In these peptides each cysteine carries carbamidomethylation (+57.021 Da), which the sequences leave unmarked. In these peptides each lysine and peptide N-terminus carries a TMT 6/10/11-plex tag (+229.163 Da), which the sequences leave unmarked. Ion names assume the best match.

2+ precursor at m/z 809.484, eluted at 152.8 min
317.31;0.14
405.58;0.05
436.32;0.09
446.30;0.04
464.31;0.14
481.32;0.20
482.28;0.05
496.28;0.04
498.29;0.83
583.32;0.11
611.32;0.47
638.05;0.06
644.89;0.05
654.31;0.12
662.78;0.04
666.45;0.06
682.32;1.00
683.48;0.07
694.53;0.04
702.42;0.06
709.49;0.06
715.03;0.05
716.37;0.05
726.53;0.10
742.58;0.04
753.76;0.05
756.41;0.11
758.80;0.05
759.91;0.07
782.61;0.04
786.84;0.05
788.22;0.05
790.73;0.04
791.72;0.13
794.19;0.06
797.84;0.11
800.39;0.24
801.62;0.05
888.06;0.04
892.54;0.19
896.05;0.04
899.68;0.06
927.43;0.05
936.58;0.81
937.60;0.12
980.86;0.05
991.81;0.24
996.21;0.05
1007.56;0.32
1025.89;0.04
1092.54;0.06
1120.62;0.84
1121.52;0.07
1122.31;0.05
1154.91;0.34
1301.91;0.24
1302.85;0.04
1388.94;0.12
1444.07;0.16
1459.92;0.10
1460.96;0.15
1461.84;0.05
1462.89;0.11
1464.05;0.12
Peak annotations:
b1 317.31
a2 436.32
b2-H2O 446.30
b2 464.31
y4-NH3 481.32
y4-NH3 isotope 482.28
y4 498.29
a3 583.32
b3 611.32
a4 654.31
b4 682.32
b4 isotope 683.48
y6-NH3 709.49
y6 726.53
prec-H2O^2+ 800.39
b6 892.54
y8 936.58
y8 isotope 937.60
b7 991.81
y9 1007.56
b8 1120.62
b8 isotope 1121.52
y10 1154.91
y11 1301.91
b11 1444.07
Best candidate: SFFAPIVEPLLR [confident, 99%]
Modified residues: only the fixed ones
Monoisotopic mass: 1616.9493 Da
Backbone bonds with an ion: 8 of 11
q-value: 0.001
Protein match: Alpha-1,4 glucan phosphorylase (PAPYR_3115, A0ABQ8UUU0)
Taxon: Paratrimastix pyriformis
Neutral mass: 1616.953 Da
Peptide ends: one end was not made by the enzyme
Residues whose order the peaks leave open: P5-I6, P9-L11

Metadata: Sampled organism(s): Paratrimastix pyriformis. Experimental condition: material: cells; tmt channels: differential centrifugation subcellular fractions (LOPIT). Digestion enzyme: trypsin. Spectra from Orbitrap Fusion, fragmentation method CID. Fragment masses are of low resolution, good to about 0.5 m/z.